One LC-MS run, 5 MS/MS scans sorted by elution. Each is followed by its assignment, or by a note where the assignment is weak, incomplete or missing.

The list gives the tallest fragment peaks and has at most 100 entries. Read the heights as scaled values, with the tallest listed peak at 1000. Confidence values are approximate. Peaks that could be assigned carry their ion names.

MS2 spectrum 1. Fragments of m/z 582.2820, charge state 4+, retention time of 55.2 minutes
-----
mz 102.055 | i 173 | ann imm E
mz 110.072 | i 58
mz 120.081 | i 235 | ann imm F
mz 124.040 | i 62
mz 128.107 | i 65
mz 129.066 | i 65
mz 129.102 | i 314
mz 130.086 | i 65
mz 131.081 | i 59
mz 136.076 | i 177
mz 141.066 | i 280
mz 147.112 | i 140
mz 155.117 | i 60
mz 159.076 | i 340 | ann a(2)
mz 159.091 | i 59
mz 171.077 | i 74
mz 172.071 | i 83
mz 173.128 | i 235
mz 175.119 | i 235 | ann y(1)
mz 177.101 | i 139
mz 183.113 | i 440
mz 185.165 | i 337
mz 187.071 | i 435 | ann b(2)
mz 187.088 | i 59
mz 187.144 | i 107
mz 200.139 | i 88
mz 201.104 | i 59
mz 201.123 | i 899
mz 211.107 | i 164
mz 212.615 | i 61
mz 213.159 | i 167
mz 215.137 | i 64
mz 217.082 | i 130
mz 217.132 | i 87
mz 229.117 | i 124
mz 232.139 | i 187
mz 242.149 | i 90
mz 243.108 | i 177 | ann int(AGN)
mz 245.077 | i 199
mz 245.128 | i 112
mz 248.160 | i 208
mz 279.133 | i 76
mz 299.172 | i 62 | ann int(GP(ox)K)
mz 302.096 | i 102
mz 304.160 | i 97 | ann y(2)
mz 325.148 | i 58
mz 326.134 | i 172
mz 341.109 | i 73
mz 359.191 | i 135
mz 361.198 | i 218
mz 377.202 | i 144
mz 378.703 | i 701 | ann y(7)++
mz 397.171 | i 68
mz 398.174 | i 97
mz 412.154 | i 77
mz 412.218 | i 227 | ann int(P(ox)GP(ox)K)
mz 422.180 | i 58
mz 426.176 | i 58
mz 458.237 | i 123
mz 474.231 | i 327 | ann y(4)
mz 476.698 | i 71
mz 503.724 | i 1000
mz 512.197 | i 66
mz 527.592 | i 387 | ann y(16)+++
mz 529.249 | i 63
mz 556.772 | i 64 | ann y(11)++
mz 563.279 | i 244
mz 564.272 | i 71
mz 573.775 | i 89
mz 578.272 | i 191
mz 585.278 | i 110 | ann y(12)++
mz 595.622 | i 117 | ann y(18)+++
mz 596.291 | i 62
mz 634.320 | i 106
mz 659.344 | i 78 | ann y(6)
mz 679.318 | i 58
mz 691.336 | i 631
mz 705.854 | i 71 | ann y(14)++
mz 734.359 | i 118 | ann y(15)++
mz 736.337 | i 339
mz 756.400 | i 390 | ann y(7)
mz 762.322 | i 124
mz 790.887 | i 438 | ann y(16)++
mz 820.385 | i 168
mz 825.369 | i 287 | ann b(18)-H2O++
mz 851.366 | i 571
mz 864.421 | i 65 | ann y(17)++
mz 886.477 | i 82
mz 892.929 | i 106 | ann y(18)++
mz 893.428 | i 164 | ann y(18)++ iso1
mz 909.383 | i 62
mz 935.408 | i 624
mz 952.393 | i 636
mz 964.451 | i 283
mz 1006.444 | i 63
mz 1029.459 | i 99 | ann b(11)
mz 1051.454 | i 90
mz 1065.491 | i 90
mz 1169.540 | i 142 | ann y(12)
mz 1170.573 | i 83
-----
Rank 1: GEAGNIGFP(ox)GP(ox)KGPSGDPGKP(ox)GER
Chance of being right: 70%
Could also be: GEAGNIGFP(ox)GP(ox)KGPSGDP(ox)GKPGER - 5%
The fragments leave the site open.

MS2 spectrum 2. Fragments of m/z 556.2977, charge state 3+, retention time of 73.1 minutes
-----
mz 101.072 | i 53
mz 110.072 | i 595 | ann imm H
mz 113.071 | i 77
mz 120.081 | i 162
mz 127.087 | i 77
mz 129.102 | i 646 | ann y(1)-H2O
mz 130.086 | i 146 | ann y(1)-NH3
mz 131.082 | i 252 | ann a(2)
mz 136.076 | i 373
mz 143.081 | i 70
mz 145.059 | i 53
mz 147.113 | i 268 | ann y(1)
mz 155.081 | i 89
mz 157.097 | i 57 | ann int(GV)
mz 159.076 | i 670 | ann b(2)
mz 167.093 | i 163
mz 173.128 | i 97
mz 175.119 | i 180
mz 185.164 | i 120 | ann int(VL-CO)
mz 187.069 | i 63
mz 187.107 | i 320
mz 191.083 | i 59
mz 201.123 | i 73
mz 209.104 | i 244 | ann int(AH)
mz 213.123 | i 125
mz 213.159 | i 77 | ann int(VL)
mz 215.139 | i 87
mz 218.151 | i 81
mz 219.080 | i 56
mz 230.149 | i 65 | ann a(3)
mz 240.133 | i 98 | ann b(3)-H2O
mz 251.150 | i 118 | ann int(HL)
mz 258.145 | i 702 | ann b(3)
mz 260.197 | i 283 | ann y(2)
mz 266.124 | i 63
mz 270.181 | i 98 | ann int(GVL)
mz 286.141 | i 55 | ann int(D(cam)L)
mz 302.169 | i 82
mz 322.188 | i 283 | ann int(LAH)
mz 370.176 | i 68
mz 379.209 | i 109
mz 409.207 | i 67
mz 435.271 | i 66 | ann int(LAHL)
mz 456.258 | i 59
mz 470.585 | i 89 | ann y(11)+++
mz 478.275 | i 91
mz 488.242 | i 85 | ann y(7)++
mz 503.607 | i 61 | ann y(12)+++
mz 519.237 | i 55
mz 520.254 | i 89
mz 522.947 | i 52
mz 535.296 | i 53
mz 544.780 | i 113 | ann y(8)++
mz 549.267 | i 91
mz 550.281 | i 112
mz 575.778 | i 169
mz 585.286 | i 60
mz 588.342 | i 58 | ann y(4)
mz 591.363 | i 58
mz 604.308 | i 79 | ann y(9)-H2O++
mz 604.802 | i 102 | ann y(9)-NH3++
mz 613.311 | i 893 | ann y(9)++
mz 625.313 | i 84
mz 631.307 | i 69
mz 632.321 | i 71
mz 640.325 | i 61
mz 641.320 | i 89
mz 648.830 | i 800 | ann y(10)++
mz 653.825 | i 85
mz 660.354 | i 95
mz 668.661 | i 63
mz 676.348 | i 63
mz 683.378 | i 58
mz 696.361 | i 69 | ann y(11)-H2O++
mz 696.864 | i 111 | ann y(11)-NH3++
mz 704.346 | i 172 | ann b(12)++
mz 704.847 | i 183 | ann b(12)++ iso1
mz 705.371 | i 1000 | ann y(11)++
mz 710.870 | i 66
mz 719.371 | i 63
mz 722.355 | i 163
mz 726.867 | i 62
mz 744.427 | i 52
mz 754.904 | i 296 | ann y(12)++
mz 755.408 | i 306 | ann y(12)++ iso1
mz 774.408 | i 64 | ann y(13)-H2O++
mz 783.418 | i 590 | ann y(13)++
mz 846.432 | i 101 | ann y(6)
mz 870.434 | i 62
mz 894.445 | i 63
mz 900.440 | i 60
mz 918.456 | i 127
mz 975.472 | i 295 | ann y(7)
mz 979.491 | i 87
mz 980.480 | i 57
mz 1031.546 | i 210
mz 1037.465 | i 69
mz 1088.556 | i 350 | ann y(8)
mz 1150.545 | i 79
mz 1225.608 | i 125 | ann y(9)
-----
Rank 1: TGVLAHLEEERD(cam)LK
Chance of being right: 50%
Could also be: TGVLAHLEE(cam)ERDLK - 20%; TGVLAHLEEE(cam)RDLK - 5%
The fragments leave the site open.

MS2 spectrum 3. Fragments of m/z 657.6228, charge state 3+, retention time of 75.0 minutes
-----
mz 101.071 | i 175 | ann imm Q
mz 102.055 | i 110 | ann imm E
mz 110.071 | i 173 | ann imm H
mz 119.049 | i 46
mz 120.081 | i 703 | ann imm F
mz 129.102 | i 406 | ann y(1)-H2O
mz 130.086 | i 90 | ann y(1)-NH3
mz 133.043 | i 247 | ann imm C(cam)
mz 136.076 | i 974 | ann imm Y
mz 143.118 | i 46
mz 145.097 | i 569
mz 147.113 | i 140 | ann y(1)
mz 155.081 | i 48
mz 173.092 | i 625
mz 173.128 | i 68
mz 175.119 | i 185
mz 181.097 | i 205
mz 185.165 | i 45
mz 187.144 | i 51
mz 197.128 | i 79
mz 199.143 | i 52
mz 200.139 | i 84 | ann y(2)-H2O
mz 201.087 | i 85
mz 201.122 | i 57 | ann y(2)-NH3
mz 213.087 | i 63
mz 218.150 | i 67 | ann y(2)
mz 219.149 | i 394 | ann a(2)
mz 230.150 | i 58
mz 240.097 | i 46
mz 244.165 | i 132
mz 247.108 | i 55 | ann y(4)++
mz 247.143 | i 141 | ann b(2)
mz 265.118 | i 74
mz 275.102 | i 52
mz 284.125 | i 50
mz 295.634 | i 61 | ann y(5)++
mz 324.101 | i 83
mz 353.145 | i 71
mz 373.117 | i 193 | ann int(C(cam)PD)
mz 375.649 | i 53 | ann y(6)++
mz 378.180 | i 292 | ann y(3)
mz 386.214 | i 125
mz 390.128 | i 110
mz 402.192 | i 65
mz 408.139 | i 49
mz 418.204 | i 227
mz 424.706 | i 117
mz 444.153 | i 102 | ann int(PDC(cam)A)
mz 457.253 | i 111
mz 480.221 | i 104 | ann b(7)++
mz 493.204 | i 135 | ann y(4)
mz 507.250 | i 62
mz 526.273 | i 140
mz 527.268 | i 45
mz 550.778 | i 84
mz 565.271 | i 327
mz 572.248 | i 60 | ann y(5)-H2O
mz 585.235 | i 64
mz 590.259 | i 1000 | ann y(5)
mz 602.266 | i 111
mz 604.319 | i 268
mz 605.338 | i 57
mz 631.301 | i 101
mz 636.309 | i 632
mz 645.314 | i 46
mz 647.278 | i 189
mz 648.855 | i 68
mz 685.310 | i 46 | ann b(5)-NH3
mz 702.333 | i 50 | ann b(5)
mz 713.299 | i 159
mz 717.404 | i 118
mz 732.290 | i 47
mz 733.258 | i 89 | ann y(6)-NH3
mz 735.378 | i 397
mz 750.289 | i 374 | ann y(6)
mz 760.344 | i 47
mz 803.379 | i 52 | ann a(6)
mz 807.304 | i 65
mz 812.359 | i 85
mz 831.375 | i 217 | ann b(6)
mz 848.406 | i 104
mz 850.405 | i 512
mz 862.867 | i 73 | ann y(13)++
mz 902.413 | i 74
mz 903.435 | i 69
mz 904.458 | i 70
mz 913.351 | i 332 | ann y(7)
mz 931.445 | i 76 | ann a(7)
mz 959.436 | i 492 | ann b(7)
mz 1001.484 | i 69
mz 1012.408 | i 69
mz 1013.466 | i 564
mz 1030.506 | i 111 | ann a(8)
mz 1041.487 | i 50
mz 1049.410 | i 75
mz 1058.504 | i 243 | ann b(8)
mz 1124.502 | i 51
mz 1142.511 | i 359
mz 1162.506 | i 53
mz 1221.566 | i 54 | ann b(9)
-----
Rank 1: FVFH(cam)NEQVYC(cam)PDC(cam)AK
Chance of being right: 65%
Could also be: FVFHNE(cam)QVYC(cam)PDC(cam)AK - 5%
The fragments leave the site open.

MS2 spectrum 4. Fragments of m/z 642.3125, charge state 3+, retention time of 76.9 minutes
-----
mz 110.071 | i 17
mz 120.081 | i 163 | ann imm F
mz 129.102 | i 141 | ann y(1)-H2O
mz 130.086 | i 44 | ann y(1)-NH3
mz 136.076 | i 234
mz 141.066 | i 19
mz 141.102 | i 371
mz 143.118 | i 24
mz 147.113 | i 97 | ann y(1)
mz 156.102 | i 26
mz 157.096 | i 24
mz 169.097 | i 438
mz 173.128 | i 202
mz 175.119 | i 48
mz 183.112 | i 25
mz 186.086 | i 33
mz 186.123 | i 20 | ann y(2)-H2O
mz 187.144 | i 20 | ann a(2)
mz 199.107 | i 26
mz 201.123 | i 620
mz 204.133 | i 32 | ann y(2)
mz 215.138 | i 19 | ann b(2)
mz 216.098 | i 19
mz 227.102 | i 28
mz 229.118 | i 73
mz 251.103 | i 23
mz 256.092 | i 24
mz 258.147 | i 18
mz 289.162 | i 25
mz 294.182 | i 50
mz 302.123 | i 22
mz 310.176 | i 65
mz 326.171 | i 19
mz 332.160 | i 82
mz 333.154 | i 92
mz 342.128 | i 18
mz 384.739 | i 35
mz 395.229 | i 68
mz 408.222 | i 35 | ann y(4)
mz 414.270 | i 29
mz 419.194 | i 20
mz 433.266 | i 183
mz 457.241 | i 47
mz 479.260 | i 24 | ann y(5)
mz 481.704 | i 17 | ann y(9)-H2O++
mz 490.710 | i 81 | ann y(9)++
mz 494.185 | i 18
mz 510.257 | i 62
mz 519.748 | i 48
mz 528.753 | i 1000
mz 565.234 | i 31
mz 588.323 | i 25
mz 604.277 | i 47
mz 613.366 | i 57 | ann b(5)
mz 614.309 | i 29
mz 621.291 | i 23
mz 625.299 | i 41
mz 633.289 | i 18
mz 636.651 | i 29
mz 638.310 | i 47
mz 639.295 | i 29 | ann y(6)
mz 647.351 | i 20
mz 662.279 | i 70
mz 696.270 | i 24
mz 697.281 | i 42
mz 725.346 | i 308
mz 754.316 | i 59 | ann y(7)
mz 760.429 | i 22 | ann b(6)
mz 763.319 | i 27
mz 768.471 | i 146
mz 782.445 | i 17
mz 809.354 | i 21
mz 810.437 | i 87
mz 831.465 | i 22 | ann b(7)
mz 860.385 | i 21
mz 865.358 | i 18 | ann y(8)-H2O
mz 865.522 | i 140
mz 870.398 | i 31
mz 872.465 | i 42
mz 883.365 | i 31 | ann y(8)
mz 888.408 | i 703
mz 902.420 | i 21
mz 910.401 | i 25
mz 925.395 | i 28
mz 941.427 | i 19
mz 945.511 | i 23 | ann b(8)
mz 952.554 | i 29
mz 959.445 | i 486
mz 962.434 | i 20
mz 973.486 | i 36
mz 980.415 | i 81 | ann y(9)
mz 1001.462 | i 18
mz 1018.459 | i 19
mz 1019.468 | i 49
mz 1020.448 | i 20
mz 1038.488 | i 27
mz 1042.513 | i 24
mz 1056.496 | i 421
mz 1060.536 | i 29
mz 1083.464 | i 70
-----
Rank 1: ITNK(cam)VFANPEDC(cam)AGFGK
Chance of being right: 20%
Could also be: (cam)-ITNKVFANPEDC(cam)AGFGK - 15%
The fragments leave the site open.

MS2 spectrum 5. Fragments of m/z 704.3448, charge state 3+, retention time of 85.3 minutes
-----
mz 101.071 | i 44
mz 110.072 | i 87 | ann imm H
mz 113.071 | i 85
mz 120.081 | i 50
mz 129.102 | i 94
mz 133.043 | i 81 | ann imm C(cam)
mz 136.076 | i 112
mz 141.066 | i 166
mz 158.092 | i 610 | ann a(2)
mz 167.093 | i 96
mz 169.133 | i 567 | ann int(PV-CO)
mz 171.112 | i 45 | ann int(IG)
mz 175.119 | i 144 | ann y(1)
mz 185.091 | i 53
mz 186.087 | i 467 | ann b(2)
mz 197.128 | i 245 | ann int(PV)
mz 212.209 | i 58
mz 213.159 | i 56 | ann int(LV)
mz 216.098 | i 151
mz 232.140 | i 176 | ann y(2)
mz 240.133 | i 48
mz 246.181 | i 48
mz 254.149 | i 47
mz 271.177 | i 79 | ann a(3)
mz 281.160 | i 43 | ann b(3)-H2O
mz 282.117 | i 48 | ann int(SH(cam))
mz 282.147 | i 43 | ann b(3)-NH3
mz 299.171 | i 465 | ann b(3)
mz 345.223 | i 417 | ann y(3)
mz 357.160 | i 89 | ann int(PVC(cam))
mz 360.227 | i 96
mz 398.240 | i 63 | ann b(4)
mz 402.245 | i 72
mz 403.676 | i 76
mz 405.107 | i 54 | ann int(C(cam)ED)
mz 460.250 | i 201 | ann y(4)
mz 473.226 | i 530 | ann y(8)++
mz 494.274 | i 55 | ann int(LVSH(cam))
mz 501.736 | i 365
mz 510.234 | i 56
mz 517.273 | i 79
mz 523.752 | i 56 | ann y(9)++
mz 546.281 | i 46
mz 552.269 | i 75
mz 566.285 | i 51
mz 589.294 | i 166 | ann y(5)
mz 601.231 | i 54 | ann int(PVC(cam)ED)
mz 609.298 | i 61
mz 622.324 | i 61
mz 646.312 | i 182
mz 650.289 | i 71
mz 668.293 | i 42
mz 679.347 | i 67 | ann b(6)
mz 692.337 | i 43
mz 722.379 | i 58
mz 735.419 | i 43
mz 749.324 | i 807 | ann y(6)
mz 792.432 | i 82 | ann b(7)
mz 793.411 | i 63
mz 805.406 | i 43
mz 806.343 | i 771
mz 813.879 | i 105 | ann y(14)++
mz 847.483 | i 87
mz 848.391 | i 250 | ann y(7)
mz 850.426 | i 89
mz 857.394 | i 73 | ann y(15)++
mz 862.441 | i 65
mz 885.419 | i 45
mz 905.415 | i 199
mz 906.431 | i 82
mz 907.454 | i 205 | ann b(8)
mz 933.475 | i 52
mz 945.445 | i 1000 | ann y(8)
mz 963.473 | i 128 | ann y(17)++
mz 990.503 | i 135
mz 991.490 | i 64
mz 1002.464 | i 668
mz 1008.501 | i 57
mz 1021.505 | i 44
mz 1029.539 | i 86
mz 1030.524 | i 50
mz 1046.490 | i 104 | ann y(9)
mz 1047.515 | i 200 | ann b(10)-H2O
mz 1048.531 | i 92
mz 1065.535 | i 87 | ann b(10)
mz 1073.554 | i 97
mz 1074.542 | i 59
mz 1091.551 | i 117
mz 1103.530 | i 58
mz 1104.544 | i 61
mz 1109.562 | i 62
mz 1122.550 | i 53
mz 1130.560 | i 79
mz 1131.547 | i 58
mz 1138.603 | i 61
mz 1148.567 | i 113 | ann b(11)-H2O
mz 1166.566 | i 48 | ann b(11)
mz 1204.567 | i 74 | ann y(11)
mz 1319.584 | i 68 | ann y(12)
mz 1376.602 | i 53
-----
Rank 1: NALVSH(cam)LDGTTPVC(cam)EDIGR
Chance of being right: 55%
Could also be: NALVSHLDGTTPVC(cam)E(cam)DIGR - 10%; NALVSHLD(cam)GTTPVC(cam)EDIGR - 5%
The fragments leave the site open.

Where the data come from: Source organism: Mus musculus. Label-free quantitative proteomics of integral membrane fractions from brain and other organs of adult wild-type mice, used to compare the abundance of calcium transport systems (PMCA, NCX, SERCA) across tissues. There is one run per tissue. Sample details: genotype: wild type; material: bladder; extract: integral membrane fraction (carbonate-extracted); time: adult. The digestion used trypsin.